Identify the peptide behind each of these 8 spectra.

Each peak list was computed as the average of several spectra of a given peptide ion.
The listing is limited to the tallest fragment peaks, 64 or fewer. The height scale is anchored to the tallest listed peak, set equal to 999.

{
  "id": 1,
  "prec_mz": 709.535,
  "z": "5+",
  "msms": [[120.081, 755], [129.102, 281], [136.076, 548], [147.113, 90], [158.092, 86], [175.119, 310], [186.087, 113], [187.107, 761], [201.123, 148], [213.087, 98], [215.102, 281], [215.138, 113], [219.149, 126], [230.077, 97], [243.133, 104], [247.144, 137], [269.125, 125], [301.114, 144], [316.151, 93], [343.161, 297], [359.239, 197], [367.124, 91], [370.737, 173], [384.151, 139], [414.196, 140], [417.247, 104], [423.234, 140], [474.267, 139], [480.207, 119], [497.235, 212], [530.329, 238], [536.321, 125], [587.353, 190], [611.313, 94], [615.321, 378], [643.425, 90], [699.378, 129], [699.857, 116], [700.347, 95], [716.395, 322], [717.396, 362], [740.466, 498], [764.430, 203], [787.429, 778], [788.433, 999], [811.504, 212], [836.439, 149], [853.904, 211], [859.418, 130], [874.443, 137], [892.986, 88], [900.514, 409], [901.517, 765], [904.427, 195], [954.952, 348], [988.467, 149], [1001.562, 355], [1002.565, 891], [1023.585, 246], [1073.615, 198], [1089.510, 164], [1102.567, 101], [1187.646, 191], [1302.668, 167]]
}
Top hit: IATHILDYQDEGKVEFFEGN[+0.9840]FTEYEEYKK (prob. 0.90)
Chemical formula: C163H231N35O54
Protein match: Energy-dependent translational throttle protein EttA (ettA, P0A9W3)
Species: Escherichia coli
Fragment assignments: y1 at 147.113, y6 at 859.418, y7 at 988.467, y8 at 1089.510, b4 at 423.234, b5 at 536.321, b7 at 764.430, y1-H2O at 129.102, imm(F) at 120.081, imm(Y) at 136.076

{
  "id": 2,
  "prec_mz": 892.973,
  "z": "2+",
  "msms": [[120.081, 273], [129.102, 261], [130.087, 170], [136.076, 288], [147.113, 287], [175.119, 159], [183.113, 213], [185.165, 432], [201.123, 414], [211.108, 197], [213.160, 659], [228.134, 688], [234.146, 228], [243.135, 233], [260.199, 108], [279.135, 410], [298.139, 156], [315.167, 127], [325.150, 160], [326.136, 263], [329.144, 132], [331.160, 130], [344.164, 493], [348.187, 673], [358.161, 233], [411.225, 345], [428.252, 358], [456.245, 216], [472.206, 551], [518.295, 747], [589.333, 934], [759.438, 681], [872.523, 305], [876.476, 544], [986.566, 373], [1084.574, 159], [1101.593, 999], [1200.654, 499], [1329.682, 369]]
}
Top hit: INDIEVN[+0.9840]NLGIAGINSK (prob. 0.95); alternatively INDIEVNN[+0.9840]LGIAGINSK (prob. 0.05)
Too few site-determining ions to place the modification firmly.
Chemical formula: C76H129N21O28
Fragment assignments (first sequence): y1 at 147.113, y2 at 234.146, y3 at 348.187, y5 at 518.295, y6 at 589.333, y8 at 759.438, y9 at 872.523, y10 at 986.566, y11 at 1101.593, y12 at 1200.654, b2 at 228.134, b4 at 456.245, y1-H2O at 129.102, y1-NH3 at 130.087, y3-NH3 at 331.160, y9-NH3^2+ at 428.252, y11-NH3 at 1084.574, b2-NH3 at 211.108, b3-H2O at 325.150, b3-NH3 at 326.136, a3 at 315.167, internal IE at 243.135, internal VN[+0.9840]N at 329.144, internal DIE at 358.161, internal NDIE at 472.206

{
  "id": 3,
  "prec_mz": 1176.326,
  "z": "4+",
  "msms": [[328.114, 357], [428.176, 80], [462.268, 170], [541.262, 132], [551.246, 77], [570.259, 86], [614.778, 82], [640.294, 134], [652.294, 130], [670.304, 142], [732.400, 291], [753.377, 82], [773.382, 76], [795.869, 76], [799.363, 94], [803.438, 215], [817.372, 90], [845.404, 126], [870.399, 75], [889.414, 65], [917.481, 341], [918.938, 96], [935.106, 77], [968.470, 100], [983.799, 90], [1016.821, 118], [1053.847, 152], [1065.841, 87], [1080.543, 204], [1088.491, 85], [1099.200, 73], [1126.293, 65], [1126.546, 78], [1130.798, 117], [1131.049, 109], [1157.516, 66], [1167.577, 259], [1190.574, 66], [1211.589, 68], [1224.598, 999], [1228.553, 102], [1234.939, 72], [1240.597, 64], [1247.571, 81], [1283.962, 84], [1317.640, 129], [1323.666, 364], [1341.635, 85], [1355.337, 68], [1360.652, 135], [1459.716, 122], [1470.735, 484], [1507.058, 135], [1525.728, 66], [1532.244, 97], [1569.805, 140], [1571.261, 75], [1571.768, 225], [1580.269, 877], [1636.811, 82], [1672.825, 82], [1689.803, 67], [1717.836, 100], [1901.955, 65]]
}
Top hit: IAPDDGALTFAAESALPGSPTHISTDHQGQFVFVGSYNAGNVSVTR (prob. 0.90)
Chemical formula: C207H313N57O69
Protein match: 6-phosphogluconolactonase (pgl, P52697)
Species: Escherichia coli
Fragment assignments: y4 at 462.268, y7 at 732.400, y8 at 803.438, y9 at 917.481, y10 at 1080.543, y11 at 1167.577, y12 at 1224.598, y13 at 1323.666, y14 at 1470.735, y15 at 1569.805, y18 at 1901.955, y25^2+ at 1360.652, y27^2+ at 1459.716, y30^2+ at 1580.269, y30^3+ at 1053.847, y31^2+ at 1636.811, b7 at 640.294, b8 at 753.377, y30-H2O^2+ at 1571.261, b6-H2O at 551.246, b14-H2O at 1341.635, internal PDD at 328.114, y30-H2O^2+ isotope at 1571.768

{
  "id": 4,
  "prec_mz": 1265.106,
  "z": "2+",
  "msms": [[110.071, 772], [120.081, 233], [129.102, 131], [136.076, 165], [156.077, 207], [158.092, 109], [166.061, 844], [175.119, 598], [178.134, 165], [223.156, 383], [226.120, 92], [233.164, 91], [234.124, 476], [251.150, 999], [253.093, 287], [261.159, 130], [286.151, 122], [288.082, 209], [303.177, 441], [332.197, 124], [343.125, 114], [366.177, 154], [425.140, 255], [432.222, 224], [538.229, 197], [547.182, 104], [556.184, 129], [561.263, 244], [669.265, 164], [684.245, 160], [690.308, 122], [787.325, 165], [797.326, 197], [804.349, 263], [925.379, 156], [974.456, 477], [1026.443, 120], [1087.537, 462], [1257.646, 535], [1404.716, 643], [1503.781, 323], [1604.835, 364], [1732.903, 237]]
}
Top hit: IHN[+0.9840]GDMQQTVFGILGINEEEQR (prob. 0.99)
Chemical formula: C107H169N31O38S
Protein match: Aspartate--tRNA ligase (aspS, P21889)
Species: Escherichia coli
Fragment assignments: y1 at 175.119, y2 at 303.177, y3 at 432.222, y4 at 561.263, y5 at 690.308, y6 at 804.349, y8 at 974.456, y9 at 1087.537, y11 at 1257.646, y12 at 1404.716, y13 at 1503.781, y14 at 1604.835, y15 at 1732.903, b2 at 251.150, b3 at 366.177, b5 at 538.229, b6 at 669.265, b7 at 797.326, b8 at 925.379, b9 at 1026.443, y1-NH3 at 158.092, y2-NH3 at 286.151, y6-NH3 at 787.325, a2 at 223.156, internal HN[+0.9840] at 253.093, internal N[+0.9840]GD at 288.082, internal HN[+0.9840]GD at 425.140, imm(H) at 110.071, imm(F) at 120.081

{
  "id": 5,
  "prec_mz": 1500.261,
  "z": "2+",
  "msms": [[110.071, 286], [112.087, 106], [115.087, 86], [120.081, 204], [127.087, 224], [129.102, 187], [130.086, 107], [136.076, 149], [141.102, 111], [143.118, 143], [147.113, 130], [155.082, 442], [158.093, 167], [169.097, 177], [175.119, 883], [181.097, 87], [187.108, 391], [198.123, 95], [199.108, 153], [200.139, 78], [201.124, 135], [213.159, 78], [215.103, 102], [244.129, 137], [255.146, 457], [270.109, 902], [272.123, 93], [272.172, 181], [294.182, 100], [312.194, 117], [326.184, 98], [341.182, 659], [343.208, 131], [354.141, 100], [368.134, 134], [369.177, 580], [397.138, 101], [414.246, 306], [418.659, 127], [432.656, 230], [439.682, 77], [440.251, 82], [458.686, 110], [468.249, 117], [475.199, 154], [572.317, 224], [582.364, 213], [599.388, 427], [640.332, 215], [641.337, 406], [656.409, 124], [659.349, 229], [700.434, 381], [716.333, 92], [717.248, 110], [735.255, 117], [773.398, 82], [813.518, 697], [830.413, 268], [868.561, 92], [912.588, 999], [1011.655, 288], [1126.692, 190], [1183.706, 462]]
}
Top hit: ISTWLELM[+15.9949]KADGINPEELLGNSSAAAPR (prob. 0.90)
Chemical formula: C130H211N35O44S
Protein match: DNA-binding protein StpA (stpA, P0ACG1)
Species: Escherichia coli
Fragment assignments: y1 at 175.119, y2 at 272.172, y3 at 343.208, y4 at 414.246, y6 at 572.317, y7 at 659.349, y8 at 773.398, y9 at 830.413, b2 at 201.124, y1-NH3 at 158.093, y2-NH3 at 255.146, y3-NH3 at 326.184, y7-H2O at 641.337, imm(R-NH3) at 112.087

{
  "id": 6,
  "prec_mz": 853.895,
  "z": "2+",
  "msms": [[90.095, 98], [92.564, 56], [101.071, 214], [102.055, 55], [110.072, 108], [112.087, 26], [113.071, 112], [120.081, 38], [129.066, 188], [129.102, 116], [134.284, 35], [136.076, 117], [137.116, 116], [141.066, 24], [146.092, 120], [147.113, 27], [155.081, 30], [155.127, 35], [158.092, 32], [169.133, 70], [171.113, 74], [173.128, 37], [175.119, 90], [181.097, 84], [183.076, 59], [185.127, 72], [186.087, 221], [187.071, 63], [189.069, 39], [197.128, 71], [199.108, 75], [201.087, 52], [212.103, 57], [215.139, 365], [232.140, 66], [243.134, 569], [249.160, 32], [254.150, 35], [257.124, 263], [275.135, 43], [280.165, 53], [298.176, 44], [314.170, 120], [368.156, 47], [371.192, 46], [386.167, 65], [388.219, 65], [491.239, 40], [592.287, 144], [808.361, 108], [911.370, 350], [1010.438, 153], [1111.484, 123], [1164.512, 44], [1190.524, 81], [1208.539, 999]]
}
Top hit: IEAGQPTVCSETC[+57.0215]VGR (prob. 0.99)
Chemical formula: C68H115N21O26S2
Protein match: Respiratory nitrate reductase 1 beta chain (narH, P11349)
Species: Escherichia coli
Fragment assignments: y1 at 175.119, y2 at 232.140, y4 at 491.239, y5 at 592.287, y7 at 808.361, y8 at 911.370, y9 at 1010.438, y10 at 1111.484, y11 at 1208.539, b2 at 243.134, b3 at 314.170, b4 at 371.192, y1-NH3 at 158.092, y11-H2O at 1190.524, a2 at 215.139, internal AG at 129.066, internal PT-CO at 171.113, internal PT-H2O at 181.097, internal EA-H2O at 183.076, internal GQ at 186.087, internal PT at 199.108, internal EA at 201.087, internal AGQ at 257.124, internal PTV-H2O at 280.165, internal PTV at 298.176, internal EAGQ at 386.167, imm(Q) at 101.071, imm(E) at 102.055, imm(R-NH3) at 112.087

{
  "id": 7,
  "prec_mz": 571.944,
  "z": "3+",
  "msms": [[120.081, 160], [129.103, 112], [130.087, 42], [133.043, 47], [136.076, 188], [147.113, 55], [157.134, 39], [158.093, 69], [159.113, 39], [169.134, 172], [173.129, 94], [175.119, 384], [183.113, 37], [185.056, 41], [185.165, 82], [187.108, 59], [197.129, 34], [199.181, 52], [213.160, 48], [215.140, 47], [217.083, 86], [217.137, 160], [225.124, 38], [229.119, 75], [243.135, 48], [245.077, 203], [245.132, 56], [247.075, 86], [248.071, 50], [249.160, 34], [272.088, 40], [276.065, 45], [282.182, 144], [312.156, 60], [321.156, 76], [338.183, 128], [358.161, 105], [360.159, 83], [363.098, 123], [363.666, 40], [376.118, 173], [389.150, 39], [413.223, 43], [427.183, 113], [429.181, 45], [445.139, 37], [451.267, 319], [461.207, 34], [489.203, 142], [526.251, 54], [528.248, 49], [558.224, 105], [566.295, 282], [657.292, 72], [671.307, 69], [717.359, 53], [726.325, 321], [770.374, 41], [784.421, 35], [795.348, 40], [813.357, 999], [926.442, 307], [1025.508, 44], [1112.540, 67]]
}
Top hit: IMDELSVISC[+57.0215]DLYR (prob. 0.99)
Chemical formula: C73H120N18O25S2
Fragment assignments: y1 at 175.119, y2 at 338.183, y3 at 451.267, y4 at 566.295, y5 at 726.325, y5^2+ at 363.666, y6 at 813.357, y7 at 926.442, y8 at 1025.508, y9 at 1112.540, b2 at 245.132, b3 at 360.159, b4 at 489.203, y1-NH3 at 158.093, y2-NH3 at 321.156, y6-H2O at 795.348, b6-H2O at 671.307, b7-H2O at 770.374, a2 at 217.137, a4 at 461.207, internal SV-CO at 159.113, internal VI-CO at 185.165, internal SV at 187.108, internal VI at 213.160, internal EL-CO at 215.140, internal DE-CO at 217.083, internal EL-H2O at 225.124, internal DL at 229.119, internal EL at 243.135, internal DE at 245.077, internal MD at 247.075, internal SC[+57.0215] at 248.071, internal C[+57.0215]D at 276.065, internal DEL at 358.161, internal SC[+57.0215]D at 363.098, internal MDE at 376.118, internal C[+57.0215]DL at 389.150, imm(C(cam)) at 133.043, imm(Y) at 136.076

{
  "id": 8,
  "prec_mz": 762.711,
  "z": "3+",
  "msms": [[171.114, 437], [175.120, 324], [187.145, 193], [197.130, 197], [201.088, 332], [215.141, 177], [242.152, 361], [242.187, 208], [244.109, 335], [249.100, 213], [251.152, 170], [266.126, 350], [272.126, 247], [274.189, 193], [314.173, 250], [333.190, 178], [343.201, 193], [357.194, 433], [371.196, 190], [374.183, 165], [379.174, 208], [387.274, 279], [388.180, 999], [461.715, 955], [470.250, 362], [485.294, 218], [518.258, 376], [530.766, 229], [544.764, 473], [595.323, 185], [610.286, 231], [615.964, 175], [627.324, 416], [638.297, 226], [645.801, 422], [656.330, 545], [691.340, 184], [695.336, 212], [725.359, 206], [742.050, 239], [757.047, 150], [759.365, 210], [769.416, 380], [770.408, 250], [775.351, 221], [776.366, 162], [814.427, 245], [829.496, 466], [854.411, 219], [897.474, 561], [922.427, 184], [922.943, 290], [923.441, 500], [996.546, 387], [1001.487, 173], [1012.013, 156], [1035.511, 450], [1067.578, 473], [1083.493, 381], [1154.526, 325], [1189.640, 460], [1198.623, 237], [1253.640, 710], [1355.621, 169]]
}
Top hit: ITAGVHAEN[+0.9840]GHMAVQLWHTGR (prob. 0.99)
Chemical formula: C99H152N32O29S
Protein match: N-ethylmaleimide reductase (nemA, P77258)
Species: Escherichia coli
Fragment assignments: y1 at 175.120, y3 at 333.190, y4 at 470.250, y5 at 656.330, y6 at 769.416, y7 at 897.474, y8 at 996.546, y9 at 1067.578, y10 at 1198.623, y15^2+ at 854.411, y16^2+ at 922.943, y19^3+ at 691.340, b2 at 215.141, b4 at 343.201, b11^2+ at 544.764, b12^2+ at 610.286, b13^2+ at 645.801, b14^2+ at 695.336, b15^2+ at 759.365, b2-H2O at 197.130, a2 at 187.145, parent-NH3^3+ at 757.047, y6 isotope at 770.408, y16^2+ isotope at 923.441

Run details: The sample is from Escherichia coli. Fragmentation type: HCD.